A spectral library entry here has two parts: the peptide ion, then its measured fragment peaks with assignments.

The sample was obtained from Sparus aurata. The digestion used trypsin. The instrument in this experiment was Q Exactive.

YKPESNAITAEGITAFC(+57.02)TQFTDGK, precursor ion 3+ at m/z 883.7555
- 1445.668 [14] "y13"
- 1374.688 [11] "b13"
- 1330.618 [8]
- 1312.626 [10]
- 1300.614 [10]
- 1275.563 [73] "y11"
- 1261.602 [46] "b12"
- 1212.566 [8]
- 1205.579 [12] "b11 isotope"
- 1204.583 [12] "b11"
- 1174.513 [55] "y10"
- 1124.511 [9]
- 1122.517 [13] "y21-NH3 2+"
- 1103.478 [100] "y9"
- 1086.568 [8]
- 1075.540 [13] "b10"
- 1021.474 [12]
- 1004.501 [12] "b9"
- 973.466 [14]
- 970.443 [10]
- 956.411 [71] "y8"
- 939.389 [9] "y8-NH3"
- 908.392 [50]
- 903.458 [23] "b8"
- 876.400 [9]
- 821.358 [10]
- 796.380 [45] "y7"
- 790.371 [17] "b7"
- 695.332 [20] "y6"
- 678.305 [14] "y6-NH3"
- 647.347 [10]
- 635.300 [9]
- 631.303 [10] "b12 2+"
- 612.297 [18] "internal PESNAI"
- 567.275 [51] "y5"
- 552.244 [16] "y9 2+"
- 499.213 [21] "internal PESNA"
- 426.176 [10]
- 420.206 [34] "y4"
- 390.143 [11] "internal C(+57.02)TQ"
- 359.154 [12] "internal TAEG"
- 333.190 [9]
- 319.160 [23] "y3"
- 315.145 [11]
- 314.133 [10] "internal PES"
- 308.105 [11] "internal FC(+57.02)"
- 302.134 [9] "y3-NH3"
- 292.164 [25] "b2"
- 272.160 [11] "internal GIT"
- 261.155 [9]
- 258.108 [12] "internal AEG"
- 254.149 [14] "internal GIT-H2O"
- 244.165 [32]
- 230.113 [8] "internal TQ"
- 228.134 [34]
- 227.102 [15] "internal PE"
- 215.138 [10] "internal IT"
- 204.134 [31] "y2"
- 201.123 [8]
- 201.087 [11] "internal AE"
- 200.139 [61]
- 197.128 [11] "internal IT-H2O"
- 187.143 [9] "internal IT-CO"
- 183.112 [8]
Est. probability: 99%